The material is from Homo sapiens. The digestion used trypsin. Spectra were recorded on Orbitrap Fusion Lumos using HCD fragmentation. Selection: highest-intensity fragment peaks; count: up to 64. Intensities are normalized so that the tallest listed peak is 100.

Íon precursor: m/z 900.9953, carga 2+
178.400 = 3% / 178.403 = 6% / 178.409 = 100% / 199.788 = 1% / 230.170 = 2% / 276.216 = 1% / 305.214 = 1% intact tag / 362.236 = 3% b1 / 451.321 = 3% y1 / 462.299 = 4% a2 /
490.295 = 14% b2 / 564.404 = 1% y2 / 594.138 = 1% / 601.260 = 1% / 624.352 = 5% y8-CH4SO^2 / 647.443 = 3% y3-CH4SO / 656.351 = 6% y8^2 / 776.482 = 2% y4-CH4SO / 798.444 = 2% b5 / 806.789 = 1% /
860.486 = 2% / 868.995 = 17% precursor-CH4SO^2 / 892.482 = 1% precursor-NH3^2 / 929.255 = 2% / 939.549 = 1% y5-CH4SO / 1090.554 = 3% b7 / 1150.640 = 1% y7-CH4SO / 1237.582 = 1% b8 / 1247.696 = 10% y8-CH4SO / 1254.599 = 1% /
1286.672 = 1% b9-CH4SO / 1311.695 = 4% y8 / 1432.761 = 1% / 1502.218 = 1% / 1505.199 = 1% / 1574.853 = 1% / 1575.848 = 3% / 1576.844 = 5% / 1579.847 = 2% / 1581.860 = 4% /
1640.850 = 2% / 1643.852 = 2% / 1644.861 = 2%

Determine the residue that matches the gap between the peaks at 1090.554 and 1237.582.
Measured gap 147.028 versus residue mass 147.035: a match to methionine (M) with oxidation.

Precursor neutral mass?
Neutral mass: 1799.976 Da; formula: (m/z − 1.00728) × 2.

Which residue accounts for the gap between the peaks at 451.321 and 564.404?
A difference of 113.083 is observed; it matches leucine or isoleucine (L/I), residue mass 113.084.

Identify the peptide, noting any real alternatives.
(tmtpro)-GQPPNYEM(ox)LK(tmtpro) (0.99)

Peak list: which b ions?
b1, b2, b5, b7 and b8.

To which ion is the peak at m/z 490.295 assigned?
The peak at m/z 490.295 is the ion b2, which here means the first 2 residues (GQ), charge 1+.